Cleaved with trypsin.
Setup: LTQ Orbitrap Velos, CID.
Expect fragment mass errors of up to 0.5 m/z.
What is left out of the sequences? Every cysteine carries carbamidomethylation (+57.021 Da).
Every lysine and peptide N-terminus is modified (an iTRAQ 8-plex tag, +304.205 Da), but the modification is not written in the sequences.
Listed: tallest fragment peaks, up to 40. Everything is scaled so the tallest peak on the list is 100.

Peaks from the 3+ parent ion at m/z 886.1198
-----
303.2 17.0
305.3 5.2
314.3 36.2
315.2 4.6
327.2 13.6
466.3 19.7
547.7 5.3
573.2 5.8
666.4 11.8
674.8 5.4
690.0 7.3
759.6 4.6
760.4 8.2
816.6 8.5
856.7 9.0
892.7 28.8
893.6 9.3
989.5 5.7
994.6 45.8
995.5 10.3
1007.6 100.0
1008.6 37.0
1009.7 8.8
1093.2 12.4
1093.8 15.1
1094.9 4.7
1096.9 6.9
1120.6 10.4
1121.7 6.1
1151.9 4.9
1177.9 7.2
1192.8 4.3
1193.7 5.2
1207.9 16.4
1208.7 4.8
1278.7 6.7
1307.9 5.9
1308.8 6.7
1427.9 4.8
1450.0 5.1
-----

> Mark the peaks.
y2 at 303.2; y3 at 466.3; y5 at 666.4; y7 at 892.7; y8 at 1007.6; y9 at 1120.6; y11 at 1278.7; b6 at 994.6; b7 at 1093.8; b8 at 1192.8; b9 at 1307.9; b10++ at 690.0; b11 at 1450.0; b19++ at 1177.9; y8-H2O at 989.5; b13-H2O++ at 816.6; y7 M+1 at 893.6; b6 M+1 at 995.5; y8 M+1 at 1008.6; b7 M+1 at 1094.9; y9 M+1 at 1121.7

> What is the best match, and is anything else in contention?
#1 NFDEAIVVDAASLDPESLYQR 99%